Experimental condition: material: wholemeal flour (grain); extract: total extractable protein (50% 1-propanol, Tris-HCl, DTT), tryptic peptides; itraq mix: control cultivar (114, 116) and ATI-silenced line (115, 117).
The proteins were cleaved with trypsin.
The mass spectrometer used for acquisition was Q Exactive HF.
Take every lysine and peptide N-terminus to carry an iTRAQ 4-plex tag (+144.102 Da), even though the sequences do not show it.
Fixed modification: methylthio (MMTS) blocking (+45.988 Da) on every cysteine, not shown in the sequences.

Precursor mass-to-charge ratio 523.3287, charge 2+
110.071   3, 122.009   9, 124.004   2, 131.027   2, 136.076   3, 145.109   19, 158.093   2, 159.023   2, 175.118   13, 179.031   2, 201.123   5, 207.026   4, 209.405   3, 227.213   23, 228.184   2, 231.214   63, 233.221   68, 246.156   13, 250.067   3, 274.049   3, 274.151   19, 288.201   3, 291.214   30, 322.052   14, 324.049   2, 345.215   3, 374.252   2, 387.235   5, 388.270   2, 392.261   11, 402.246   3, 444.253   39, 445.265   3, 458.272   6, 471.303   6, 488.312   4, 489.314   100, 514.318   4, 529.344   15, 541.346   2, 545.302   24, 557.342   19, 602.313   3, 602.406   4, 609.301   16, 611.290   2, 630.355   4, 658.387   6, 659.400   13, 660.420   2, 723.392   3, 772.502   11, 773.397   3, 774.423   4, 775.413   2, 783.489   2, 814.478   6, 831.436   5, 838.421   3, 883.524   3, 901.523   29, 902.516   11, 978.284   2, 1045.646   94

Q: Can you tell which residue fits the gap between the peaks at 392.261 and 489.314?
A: They sit 97.053 apart, and that matches proline (P) (residue mass 97.053).

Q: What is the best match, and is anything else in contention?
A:
  ELGIPTK (99%)

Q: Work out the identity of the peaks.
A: {"y1 +K": 291.214, "y2 +T": 392.261, "y3 +P": 489.314, "y6 +LGI": 772.502, "b1 +E": 274.151, "b2 +L": 387.235, "b3 +G": 444.253, "b4 +I": 557.342, "y2-H2O": 374.252, "y3-H2O": 471.303, "a1": 246.156, "a4": 529.344, "prec-H2O++": 514.318, "prec": 1045.646, "whole tag": 145.109}

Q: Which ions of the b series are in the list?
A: b1, b2, b3 and b4.

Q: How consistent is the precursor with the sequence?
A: The error is +0.5 ppm relative to the theoretical m/z of 523.3284.